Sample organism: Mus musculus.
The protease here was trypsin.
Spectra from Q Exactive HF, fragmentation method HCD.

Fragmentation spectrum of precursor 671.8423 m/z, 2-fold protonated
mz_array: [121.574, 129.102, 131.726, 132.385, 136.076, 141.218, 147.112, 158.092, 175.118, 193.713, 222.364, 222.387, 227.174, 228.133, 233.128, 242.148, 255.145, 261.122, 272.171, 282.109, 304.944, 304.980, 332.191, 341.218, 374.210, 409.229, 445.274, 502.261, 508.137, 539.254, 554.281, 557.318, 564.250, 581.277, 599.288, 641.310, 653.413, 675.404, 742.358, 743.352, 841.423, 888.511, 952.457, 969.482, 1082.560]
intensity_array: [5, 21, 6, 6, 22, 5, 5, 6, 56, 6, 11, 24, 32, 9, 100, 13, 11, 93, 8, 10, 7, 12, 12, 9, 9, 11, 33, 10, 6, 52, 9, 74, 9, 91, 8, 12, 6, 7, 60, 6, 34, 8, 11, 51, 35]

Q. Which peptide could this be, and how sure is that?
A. PYIQVTSHQNR [very high]

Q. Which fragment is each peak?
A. 233.128: a2, 261.122: b2, 742.358: y6, 175.118: y1, 969.482: y8, 1082.560: y9, 841.423: y7, 136.076: immonium Y, 242.148: int(IQ), 641.310: y5, 952.457: y8-NH3, 502.261: b4, 228.133: int(QV), 374.210: b3, 554.281: y4, 341.218: int(IQV), 158.092: y1-NH3

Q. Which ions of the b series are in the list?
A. b2, b3 and b4.

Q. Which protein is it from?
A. Ubiquitin-like modifier-activating enzyme 1 (Uba1, Q02053), residues 541 to 551.

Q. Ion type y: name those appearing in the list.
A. y1, y4, y5, y6, y7, y8 and y9.

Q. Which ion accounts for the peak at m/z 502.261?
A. The ion b4 gives the peak at m/z 502.261; it corresponds to the first 4 residues (PYIQ), charge 1+.